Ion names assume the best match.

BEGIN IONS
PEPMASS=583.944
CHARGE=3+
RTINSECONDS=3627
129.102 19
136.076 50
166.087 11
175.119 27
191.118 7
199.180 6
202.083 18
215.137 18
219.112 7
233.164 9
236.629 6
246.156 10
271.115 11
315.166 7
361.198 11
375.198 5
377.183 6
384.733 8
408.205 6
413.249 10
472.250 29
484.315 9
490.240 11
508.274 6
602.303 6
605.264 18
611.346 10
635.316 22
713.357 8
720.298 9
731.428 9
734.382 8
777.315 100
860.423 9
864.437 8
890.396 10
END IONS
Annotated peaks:
175.119 y1
361.198 y2
490.240 y3
605.264 y4
720.298 y5
777.315 y6
890.396 y7
713.357 b6
860.423 b7
413.249 internal-K[GG]GI
Call: DGQK[GG]GIFLGDDEWR (confidence 99%)
Formula: C76H112N22O26
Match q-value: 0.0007
From protein: Pumilio homolog 2 (Pum2, Q80U58)
Residues: 33-46
Species: Mus musculus
Observed mass: 1748.810 Da

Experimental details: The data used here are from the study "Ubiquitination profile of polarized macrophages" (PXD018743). Sample source (organism): Mus musculus. Digestion: trypsin. The measurements used Q Exactive as the mass spectrometer and HCD for fragmentation.